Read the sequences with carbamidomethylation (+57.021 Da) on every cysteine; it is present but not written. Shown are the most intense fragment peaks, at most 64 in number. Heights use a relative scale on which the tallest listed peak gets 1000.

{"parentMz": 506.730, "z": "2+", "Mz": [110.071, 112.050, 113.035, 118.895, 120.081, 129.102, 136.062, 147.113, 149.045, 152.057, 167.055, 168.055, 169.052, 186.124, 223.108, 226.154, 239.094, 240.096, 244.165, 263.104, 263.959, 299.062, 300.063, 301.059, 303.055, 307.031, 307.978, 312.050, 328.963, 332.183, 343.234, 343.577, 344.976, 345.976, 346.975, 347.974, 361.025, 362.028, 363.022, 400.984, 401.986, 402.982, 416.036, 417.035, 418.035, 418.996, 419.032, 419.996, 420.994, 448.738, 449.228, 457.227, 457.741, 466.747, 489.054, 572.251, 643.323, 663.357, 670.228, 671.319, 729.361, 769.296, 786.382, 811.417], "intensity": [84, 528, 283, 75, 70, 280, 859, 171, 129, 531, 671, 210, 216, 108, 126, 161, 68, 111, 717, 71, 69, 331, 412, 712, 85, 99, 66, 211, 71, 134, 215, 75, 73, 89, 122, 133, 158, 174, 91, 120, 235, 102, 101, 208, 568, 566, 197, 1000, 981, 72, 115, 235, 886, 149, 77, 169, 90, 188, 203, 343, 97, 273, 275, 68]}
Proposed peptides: {"KGS[Phospho]MADVPK": "near certain, 99%"}
Formula: C39H70N11O16PS
Backbone bonds with an ion: 4 of 8
Stretches of unproven order: K1-G2, S3-D6
Explained peaks:
129.102 y1-H2O
147.113 y1
186.124 b2
226.154 y2-H2O
244.165 y2
343.234 y3
457.227 b5-H3PO4
457.741 parent-H3PO4++
572.251 b6-H3PO4
670.228 b6
671.319 b7-H3PO4
729.361 y7-H3PO4
769.296 b7
786.382 y8-H3PO4

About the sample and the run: Species listed for the study: Saccharomyces cerevisiae and Homo sapiens. Mass spectrometer used: Orbitrap Fusion Lumos.